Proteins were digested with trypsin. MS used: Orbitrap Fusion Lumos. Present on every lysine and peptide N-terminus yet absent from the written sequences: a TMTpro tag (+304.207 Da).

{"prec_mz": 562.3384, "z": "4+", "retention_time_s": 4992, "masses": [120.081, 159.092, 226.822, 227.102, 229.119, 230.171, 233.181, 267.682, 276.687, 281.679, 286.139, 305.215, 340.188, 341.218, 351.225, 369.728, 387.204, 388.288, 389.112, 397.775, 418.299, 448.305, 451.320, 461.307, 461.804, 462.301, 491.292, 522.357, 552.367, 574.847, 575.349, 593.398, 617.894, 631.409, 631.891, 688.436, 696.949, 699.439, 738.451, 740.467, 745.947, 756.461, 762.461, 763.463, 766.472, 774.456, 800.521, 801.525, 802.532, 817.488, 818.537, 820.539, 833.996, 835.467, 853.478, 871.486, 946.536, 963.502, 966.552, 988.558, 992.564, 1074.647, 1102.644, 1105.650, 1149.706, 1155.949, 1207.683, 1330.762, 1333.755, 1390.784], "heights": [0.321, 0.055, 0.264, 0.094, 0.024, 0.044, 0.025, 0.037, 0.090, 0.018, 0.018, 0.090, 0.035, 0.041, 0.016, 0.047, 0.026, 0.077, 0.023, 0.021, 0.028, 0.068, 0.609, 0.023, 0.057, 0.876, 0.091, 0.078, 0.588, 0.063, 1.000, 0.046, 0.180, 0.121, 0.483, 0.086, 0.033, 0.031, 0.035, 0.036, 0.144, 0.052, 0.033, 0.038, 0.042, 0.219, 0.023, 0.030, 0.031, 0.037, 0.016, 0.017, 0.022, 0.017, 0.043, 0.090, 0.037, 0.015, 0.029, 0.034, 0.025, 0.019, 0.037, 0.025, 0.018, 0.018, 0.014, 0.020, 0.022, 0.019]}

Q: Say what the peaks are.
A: 451.320 (y1); 552.367 (y2); 276.687 (y2^2); 699.439 (y3); 756.461 (y4); 871.486 (y5); 491.292 (b1); 462.301 (b2^2); 575.349 (b4^2); 631.891 (b5^2); 688.436 (b6^2); 745.947 (b7^2); 774.456 (b8^2); 267.682 (y2-H2O^2); 341.218 (y3-H2O^2); 738.451 (y4-H2O); 369.728 (y4-H2O^2); 853.478 (y5-H2O); 966.552 (y6-H2O); 227.102 (internal PE); 229.119 (internal LD); 286.139 (internal LDG); 340.188 (internal PEI); 120.081 (immonium F); 159.092 (immonium W); 305.215 (whole tag)

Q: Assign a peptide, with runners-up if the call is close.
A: WKPEILDGFTK, confident

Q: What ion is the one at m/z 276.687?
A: m/z 276.687 is labelled y2^2, which refers to the last 2 residues (TK), charge 2+.

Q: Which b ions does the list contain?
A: b1, b2, b4, b5, b6, b7 and b8.